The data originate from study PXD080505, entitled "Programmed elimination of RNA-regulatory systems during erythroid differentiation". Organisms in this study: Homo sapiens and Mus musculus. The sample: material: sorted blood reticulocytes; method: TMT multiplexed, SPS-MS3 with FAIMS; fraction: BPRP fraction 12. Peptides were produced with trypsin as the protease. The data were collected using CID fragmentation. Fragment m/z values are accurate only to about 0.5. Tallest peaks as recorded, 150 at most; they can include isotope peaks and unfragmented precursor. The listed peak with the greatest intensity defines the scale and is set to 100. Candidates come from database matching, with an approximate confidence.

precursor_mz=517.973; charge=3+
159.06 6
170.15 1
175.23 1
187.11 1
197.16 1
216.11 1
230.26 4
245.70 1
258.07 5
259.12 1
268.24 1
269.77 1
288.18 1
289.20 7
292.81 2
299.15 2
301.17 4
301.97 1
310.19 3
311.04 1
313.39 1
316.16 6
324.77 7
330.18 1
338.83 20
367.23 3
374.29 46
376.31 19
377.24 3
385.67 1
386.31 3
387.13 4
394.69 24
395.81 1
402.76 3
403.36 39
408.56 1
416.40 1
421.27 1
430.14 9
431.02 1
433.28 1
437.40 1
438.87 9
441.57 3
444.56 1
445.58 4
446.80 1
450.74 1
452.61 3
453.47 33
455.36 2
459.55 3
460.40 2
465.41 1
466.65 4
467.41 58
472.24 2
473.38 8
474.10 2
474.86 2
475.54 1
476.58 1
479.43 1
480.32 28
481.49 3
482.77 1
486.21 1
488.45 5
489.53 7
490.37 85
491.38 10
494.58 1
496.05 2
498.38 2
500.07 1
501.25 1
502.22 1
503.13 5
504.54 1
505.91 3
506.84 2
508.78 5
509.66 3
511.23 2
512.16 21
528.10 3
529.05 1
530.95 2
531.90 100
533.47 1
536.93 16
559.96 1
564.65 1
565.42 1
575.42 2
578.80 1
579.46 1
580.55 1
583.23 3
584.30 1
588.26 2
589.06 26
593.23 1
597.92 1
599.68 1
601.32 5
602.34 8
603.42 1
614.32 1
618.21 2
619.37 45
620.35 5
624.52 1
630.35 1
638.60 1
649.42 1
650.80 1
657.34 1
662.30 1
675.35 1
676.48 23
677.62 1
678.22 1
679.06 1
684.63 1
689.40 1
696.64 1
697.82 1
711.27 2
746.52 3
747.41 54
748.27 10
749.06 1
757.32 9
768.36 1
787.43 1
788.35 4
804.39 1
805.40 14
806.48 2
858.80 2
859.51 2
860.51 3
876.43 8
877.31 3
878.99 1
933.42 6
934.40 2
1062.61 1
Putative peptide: [TMT6plex]-HIPVAWENK[TMT6plex]
Est. probability: 99%
Monoisotopic mass: 1550.8975 Da
Matched intensity: 74%
Backbone bonds with an ion: 8 of 8
From protein: HECT domain E3 ubiquitin protein ligase 4 (Hectd4, E9Q2E4)
Position in protein: 4230-4238
Precursor neutral mass: 1550.897 Da
Marked peaks:
m/z 376.31: y1
m/z 490.37: y2
m/z 619.37: y3
m/z 310.19: y3^2+
m/z 805.40: y4
m/z 403.36: y4^2+
m/z 876.43: y5
m/z 438.87: y5^2+
m/z 488.45: y6^2+
m/z 536.93: y7^2+
m/z 367.23: b1
m/z 480.32: b2
m/z 289.20: b3^2+
m/z 676.48: b4
m/z 338.83: b4^2+
m/z 747.41: b5
m/z 374.29: b5^2+
m/z 467.41: b6^2+
m/z 531.90: b7^2+
m/z 589.06: b8^2+
m/z 473.38: y2-NH3
m/z 601.32: y3-H2O
m/z 602.34: y3-NH3
m/z 394.69: y4-NH3^2+ or y4-H2O^2+
m/z 512.16: precursor-H2O^3+
m/z 159.06: imm. W
m/z 377.24: y1 isotope
m/z 481.49: b2 isotope
m/z 491.38: y2 isotope
m/z 603.42: y3-NH3 isotope
m/z 620.35: y3 isotope
m/z 677.62: b4 isotope
m/z 748.27: b5 isotope
m/z 806.48: y4 isotope
m/z 877.31: y5 isotope